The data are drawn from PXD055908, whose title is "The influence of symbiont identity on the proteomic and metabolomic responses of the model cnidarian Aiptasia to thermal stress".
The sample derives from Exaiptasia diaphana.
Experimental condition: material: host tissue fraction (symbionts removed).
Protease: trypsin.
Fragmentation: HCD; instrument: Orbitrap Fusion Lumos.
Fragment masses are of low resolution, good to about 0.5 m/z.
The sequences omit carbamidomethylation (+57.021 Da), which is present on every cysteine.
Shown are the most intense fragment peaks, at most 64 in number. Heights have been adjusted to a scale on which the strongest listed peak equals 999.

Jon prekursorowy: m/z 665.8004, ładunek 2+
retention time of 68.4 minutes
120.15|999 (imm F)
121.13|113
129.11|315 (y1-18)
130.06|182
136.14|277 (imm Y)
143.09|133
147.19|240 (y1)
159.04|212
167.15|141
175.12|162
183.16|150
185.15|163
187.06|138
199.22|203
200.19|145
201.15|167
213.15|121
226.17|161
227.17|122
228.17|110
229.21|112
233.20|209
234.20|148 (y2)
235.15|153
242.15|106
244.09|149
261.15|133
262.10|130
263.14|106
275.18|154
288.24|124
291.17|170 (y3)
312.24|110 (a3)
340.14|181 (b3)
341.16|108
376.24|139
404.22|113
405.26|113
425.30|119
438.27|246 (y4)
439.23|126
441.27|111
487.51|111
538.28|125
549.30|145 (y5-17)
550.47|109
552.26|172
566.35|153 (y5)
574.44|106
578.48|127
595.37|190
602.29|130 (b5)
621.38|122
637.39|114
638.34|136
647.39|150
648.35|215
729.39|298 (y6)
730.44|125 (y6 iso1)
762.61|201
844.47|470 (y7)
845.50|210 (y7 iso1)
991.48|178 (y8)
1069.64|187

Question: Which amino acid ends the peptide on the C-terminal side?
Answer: Lysine (K)

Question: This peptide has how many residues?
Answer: 11 residues.

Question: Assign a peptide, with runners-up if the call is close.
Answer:
* [Gln->pyro-Glu]-QDLFDYQFGSK 0.99

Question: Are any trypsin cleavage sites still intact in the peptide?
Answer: Zero.

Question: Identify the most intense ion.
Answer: Peak m/z 120.15 -> imm F: the immonium ion of phenylalanine.

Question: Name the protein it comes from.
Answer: B box-type domain-containing protein (A0A913Y015), residues 314 to 324; the same sequence is also encoded elsewhere (other genes: 2).